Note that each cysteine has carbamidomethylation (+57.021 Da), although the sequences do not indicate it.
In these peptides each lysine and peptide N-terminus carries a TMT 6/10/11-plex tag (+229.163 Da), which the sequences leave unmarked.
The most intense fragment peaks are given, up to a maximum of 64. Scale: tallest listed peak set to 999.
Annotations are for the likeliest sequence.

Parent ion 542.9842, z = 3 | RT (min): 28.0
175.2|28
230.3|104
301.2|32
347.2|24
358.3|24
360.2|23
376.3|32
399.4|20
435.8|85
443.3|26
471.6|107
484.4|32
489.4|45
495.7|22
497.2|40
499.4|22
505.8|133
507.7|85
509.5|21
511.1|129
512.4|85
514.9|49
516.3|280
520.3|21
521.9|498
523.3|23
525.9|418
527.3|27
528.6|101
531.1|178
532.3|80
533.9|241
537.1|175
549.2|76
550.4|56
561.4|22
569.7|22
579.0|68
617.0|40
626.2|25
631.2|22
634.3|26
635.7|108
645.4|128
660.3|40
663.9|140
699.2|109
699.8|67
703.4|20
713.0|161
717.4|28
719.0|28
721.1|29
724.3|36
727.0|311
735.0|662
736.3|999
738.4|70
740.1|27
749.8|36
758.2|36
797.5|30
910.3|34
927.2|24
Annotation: y1 +R at 175.2 | y5 at 549.2 | y8++ +YSK at 579.0 | y9++ +I at 635.7 | y10++ +G at 663.9 | b1 +A at 301.2 | b2 +G at 358.3 | b4 +IY at 634.3 | b8++ at 617.0 | b9++ +G at 645.4 | b10++ +Y at 727.0 | b6-H2O++ at 531.1 | p-H2O+++ at 537.1
Likeliest peptide: AGIYSKPGGYR, 99%
Modifications: only the fixed ones
Elemental formula: C69[13C]8H121N17[15N]2O19
Calculated monoisotopic mass: 1625.9295 Da
Explained intensity: 20%
Cleavages seen: 8 of 10
Source protein: Guanylate-binding protein 1 (GBP1, P32455)
Residues: 424-434
Species: Homo sapiens

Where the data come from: Sample source (organism): Homo sapiens. Conditions of this sample: run type: fraction series; material: hiPSC-derived pancreatic endocrine cells and adult pancreatic islets (mixed in TMT pool); extract: basic pH reversed-phase peptide fraction. Proteolysis: trypsin. Instrument: Orbitrap Fusion, CID. Expect fragment mass errors of up to 0.5 m/z.